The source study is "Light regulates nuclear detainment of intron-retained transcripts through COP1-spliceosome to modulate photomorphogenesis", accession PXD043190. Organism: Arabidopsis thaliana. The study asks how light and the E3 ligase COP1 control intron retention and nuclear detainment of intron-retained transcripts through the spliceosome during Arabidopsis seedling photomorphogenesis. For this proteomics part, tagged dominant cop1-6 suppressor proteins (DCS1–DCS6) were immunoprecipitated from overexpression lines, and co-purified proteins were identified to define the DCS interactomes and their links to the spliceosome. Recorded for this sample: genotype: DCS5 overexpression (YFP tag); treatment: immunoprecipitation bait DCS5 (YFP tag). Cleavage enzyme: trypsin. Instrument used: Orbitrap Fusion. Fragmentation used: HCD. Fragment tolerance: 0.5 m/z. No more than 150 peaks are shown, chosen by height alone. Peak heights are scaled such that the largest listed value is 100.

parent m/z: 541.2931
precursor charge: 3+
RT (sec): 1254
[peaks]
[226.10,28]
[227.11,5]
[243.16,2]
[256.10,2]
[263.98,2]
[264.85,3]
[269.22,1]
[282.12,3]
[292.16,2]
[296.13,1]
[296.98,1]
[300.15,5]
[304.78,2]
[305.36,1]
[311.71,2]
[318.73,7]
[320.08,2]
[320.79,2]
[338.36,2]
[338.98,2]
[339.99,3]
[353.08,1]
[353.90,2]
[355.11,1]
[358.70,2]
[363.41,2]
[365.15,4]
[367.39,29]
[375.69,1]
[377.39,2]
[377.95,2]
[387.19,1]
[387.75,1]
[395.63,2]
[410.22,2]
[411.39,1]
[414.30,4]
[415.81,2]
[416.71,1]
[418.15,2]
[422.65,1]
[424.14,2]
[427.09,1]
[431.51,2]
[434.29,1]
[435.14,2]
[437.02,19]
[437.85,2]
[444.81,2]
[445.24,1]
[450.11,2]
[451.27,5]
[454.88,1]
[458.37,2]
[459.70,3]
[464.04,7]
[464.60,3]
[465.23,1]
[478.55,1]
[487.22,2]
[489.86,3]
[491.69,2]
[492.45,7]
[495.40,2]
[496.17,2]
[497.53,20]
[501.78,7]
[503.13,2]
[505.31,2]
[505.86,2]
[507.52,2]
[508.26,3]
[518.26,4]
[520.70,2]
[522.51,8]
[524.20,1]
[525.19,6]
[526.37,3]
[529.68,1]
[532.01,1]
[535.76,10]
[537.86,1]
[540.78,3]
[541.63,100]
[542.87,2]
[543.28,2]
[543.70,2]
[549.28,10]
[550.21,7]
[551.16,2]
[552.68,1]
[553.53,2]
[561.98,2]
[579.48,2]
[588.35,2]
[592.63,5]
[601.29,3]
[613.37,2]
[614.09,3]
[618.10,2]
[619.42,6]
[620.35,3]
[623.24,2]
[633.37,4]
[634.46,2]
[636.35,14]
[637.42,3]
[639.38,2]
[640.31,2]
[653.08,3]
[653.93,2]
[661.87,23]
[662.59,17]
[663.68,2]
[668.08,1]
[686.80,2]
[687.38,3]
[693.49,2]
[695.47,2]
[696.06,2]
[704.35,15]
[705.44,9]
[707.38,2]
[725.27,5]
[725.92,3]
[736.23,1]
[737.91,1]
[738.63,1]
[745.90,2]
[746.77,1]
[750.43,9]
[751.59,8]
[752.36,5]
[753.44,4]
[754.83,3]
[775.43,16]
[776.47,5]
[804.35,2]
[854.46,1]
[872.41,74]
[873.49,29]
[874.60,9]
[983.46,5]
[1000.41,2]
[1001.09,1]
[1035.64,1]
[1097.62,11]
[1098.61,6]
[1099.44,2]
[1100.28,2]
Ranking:
1. GGGKPKPQPAADREIT | very strong, 99%
Modifications: none | Molecular formula: C69H116N22O23 | Calculated mass: 1620.8584 Da | Intensity explained: 35% | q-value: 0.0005 | Order not fixed by the main ion series: G2-K4, P5-K6, R13-E14
What each peak is:
ion	m/z
y4+	518.26
y5+ +D	633.37
y6+ +A	704.35
y7+ +A	775.43
y8+ +P	872.41
y8++	437.02
y9+ +Q	1000.41
y10+ +P	1097.62
y10++	549.28
y12++ +PK	661.87
y15+++ +GGK	522.51
b4+	300.15
b6+ +PK	525.19
b8+ +PQ	750.43
b14+++	464.04
b15+++ +I	501.78
b6+ 13C	526.37
y6+ 13C	705.44
y7+ 13C	776.47
y8+ 13C	873.49
y10+ 13C	1098.61